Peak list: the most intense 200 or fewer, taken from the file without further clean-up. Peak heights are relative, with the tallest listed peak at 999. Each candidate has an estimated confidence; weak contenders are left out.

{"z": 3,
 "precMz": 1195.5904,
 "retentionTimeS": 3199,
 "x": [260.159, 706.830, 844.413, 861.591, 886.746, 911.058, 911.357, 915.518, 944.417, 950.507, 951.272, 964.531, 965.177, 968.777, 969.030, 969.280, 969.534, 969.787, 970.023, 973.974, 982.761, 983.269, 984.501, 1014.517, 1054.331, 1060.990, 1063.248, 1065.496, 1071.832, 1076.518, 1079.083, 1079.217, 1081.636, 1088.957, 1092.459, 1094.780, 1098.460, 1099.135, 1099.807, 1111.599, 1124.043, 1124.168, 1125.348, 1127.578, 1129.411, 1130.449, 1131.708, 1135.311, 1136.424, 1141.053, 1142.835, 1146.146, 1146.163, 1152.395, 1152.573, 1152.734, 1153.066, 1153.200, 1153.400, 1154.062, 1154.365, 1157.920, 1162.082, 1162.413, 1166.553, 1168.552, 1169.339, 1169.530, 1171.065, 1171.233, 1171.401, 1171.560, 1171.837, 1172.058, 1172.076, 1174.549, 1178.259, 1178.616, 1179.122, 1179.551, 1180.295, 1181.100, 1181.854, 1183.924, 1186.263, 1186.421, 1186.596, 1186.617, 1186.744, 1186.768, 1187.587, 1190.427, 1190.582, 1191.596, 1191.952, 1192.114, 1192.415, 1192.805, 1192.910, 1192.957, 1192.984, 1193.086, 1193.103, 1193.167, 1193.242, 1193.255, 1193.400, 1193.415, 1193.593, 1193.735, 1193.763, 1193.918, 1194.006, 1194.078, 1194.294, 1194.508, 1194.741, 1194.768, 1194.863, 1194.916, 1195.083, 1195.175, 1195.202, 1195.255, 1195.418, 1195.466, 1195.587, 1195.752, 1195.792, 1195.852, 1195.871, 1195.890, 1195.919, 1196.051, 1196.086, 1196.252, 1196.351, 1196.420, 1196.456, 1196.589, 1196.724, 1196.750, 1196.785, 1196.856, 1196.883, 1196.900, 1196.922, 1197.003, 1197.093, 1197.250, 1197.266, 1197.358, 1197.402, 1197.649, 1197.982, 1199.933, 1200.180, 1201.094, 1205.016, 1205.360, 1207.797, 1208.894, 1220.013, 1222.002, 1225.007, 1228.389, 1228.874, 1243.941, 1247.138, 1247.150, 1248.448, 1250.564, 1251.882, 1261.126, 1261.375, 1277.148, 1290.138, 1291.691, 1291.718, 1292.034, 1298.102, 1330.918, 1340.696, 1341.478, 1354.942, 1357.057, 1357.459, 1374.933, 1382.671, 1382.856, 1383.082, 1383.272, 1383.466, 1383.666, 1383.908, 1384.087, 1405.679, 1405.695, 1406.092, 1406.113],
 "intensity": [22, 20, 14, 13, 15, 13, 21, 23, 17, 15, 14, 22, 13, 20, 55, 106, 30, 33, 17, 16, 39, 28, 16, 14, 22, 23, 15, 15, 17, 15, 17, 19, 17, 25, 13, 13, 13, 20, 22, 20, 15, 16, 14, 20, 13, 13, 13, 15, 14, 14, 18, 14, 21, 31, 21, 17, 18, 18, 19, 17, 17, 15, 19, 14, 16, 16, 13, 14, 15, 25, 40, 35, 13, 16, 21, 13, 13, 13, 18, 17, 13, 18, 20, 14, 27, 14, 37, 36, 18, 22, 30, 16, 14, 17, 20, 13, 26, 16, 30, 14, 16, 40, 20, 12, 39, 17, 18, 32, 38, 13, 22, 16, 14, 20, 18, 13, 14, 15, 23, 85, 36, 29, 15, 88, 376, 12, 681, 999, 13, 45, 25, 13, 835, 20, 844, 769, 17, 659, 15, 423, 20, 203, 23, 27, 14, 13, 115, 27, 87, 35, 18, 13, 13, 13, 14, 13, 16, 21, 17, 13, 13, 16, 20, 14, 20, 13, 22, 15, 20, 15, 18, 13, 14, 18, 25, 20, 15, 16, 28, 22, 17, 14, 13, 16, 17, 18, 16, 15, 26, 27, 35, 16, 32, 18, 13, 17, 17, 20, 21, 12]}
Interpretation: unknown
Observed mass: 3583.749 Da

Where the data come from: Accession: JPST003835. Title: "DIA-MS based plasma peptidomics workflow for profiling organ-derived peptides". Biological source: Mus musculus. Sample conditions: material: hippocampus; extract: endogenous peptide extract. A protease was not used on the sample before the peptides were measured. The instrument used was timsTOF HT.